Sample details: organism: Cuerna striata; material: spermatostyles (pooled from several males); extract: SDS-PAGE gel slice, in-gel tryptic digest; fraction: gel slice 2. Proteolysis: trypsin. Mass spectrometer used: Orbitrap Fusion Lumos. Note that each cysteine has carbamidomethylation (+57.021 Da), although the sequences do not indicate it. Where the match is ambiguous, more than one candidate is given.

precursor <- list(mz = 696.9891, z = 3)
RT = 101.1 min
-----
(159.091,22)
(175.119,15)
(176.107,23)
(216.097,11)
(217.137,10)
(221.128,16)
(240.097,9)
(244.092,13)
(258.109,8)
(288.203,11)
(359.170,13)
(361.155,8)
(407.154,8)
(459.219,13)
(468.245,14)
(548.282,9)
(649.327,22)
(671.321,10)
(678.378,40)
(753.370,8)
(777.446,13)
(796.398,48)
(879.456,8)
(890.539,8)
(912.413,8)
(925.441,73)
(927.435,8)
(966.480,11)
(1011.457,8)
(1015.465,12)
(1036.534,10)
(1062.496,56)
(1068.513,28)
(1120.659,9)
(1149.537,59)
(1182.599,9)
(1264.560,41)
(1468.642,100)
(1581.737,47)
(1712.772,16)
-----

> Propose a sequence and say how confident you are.
FTQMLGFDSHEFTELMR, 0.99

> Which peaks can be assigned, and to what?
175.119: y1, 548.282: y4, 649.327: y5, 796.398: y6, 925.441: y7, 1062.496: y8, 1149.537: y9, 1264.560: y10, 1468.642: y12, 1581.737: y13, 1712.772: y14, 912.413: y15-NH3²⁺, 359.170: b3-H2O, 221.128: a2, 361.155: TQM internal, 407.154: GFDS internal